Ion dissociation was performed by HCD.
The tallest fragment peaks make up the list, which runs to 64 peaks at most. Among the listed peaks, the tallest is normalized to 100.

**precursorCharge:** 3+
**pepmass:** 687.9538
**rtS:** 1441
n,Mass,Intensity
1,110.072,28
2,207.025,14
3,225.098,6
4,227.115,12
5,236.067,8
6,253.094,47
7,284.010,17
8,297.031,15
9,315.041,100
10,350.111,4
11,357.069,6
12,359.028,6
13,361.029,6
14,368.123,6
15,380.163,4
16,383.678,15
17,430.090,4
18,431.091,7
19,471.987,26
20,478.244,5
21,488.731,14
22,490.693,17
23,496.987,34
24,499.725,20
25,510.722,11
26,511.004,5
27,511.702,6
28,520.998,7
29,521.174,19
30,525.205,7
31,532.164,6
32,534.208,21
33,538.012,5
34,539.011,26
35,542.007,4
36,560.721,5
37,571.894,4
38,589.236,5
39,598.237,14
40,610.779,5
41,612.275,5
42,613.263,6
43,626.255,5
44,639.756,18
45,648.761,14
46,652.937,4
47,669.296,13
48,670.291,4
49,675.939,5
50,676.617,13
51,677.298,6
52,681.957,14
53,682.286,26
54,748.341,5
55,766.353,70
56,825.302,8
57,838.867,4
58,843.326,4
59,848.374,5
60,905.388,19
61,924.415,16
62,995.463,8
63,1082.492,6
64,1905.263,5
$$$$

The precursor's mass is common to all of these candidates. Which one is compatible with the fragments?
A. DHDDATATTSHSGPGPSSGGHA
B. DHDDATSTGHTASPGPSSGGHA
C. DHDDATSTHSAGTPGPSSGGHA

Answer: C (DHDDATSTHSAGTPGPSSGGHA). The b and y ion matches total 9 for A, 11 for B and 16 for C.

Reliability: 99%
Peaks accounted for: Imm-H at 110.072, a_2+ at 225.098, y_2+ at 227.115, b_2+ at 253.094, b_3-H2O+ at 350.111, b_3+ at 368.123, y_9++ at 383.678, b_9++ at 490.693, b_10-H2O++ at 525.205, b_10++ at 534.208, b_11-H2O++ at 560.721, b_12-H2O++ at 589.236, b_12++ at 598.237, y_7+ at 612.275, b_13-H2O++ at 639.756, b_13++ at 648.761, y_8+ at 669.296, p-H2O+++ at 681.957, p-NH3+++ at 682.286, y_9-H2O+ at 748.341, y_9+ at 766.353, b_8-H2O+ at 825.302, y_19-H2O++ at 838.867, b_8+ at 843.326, y_20++ at 905.388, y_11+ at 924.415, y_12+ at 995.463, y_13+ at 1082.492